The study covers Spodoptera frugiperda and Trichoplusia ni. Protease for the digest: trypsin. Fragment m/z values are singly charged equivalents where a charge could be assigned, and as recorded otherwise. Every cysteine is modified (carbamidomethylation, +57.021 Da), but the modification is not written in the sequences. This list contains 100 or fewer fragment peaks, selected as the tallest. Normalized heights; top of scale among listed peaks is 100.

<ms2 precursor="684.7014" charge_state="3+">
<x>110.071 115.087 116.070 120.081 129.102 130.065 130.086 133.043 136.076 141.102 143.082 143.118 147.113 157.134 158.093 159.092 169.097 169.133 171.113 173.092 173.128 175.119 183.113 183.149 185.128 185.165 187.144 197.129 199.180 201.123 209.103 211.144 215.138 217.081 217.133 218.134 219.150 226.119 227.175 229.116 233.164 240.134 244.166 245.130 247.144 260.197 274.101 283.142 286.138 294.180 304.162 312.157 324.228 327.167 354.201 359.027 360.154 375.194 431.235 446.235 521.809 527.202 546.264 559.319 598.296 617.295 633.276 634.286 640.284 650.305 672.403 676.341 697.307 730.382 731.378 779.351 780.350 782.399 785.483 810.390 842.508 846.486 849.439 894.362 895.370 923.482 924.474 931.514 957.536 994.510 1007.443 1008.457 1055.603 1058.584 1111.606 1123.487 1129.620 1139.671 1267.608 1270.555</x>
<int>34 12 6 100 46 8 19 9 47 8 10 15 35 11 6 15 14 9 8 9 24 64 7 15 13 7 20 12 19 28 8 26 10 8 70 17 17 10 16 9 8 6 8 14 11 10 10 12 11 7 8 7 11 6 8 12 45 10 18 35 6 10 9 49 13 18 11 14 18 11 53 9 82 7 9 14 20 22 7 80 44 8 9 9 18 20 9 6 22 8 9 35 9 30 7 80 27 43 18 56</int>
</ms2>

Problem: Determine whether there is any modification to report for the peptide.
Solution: No, nothing to report.

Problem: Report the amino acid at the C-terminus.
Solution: Arginine, symbol R.

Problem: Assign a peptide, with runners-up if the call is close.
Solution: HAGTCLGILATDGILLAAER
Confidence: near certain, 99%

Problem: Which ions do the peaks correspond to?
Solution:
| m/z | ion |
|---|---|
| 110.071 | imm(H) |
| 133.043 | imm(C(cam)) |
| 158.093 | y1-NH3 |
| 175.119 | y1 |
| 209.103 | b2 |
| 274.101 | internal TDG |
| 286.138 | internal DGI |
| 304.162 | y2 |
| 375.194 | y3 |
| 446.235 | y4 |
| 527.202 | b5 |
| 559.319 | y5 |
| 640.284 | b6 |
| 672.403 | y6 |
| 697.307 | b7 |
| 782.399 | a8 |
| 785.483 | y7 |
| 810.390 | b8 |
| 842.508 | y8 |
| 923.482 | b9 |
| 957.536 | y9 |
| 994.510 | b10 |
| 1058.584 | y10 |
| 1111.606 | y11-H2O |
| 1129.620 | y11 |
| 1267.608 | b13 |